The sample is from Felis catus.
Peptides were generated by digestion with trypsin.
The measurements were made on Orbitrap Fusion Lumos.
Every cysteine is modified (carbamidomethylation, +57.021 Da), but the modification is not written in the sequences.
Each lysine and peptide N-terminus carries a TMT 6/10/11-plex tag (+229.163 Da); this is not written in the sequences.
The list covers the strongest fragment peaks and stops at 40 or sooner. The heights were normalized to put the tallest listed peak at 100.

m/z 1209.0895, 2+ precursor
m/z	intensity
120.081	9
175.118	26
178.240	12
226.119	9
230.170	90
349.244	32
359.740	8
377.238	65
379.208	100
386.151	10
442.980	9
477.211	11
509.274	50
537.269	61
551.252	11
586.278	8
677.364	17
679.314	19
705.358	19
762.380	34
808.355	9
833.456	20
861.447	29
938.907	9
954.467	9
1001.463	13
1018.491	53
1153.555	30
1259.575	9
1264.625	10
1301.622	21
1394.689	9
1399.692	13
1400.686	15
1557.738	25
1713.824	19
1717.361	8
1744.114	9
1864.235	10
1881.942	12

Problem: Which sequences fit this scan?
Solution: FCPAGVYEFVPLEQGDGFR
Est. probability: 99%
Not ruled out: none found

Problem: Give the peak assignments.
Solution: 120.081 = imm. F | 175.118 = y1 | 226.119 = int PAG | 230.170 = intact tag | 349.244 = a1 | 377.238 = b1 | 379.208 = y3 | 386.151 = int CPAG | 477.211 = y4-NH3 | 509.274 = a2 | 537.269 = b2 | 551.252 = y5 | 677.364 = a4 | 679.314 = y6 | 705.358 = b4 | 762.380 = b5 | 808.355 = y7 | 833.456 = a6 | 861.447 = b6 | 1001.463 = y9-NH3 | 1018.491 = y9 | 1153.555 = b8 | 1264.625 = y11 | 1399.692 = b10 | 1400.686 = b10 iso1

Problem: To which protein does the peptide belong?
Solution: Electron transfer flavoprotein-ubiquinone oxidoreductase (ETFDH, U5Q9M7), residues 560 to 578.